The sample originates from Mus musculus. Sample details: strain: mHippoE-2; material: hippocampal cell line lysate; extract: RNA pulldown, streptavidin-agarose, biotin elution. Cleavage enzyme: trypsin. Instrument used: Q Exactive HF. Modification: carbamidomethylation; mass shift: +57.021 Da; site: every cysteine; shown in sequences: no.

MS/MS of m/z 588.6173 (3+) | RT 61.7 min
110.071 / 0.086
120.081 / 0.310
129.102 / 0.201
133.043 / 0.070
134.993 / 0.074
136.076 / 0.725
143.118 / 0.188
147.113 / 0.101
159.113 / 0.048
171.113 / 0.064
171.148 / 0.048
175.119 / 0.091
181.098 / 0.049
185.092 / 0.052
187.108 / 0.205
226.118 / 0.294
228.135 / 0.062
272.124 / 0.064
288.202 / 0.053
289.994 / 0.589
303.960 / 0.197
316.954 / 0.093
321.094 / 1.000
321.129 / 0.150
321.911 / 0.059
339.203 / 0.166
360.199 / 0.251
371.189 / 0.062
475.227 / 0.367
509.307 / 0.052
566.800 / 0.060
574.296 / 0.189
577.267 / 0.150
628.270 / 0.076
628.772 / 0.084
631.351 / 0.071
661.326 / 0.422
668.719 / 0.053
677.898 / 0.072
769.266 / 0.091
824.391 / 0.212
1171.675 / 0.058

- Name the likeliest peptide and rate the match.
  GLPQLPSSCYSVDQGR
Match confidence: near certain, 99%
Other possibilities: nothing close

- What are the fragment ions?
  133.043 -> immonium C(cam), 136.076 -> immonium Y, 143.118 -> a2, 171.113 -> b2, 175.119 -> y1, 272.124 -> int PSS, 339.203 -> int LPQ, 360.199 -> y3, 475.227 -> y4, 509.307 -> b5, 574.296 -> y5, 628.270 -> y11(2+), 628.772 -> y11(2+)+i, 661.326 -> y6, 824.391 -> y7

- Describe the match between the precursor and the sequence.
  Using the theoretical m/z of 588.6176, one obtains an error of -0.4 ppm.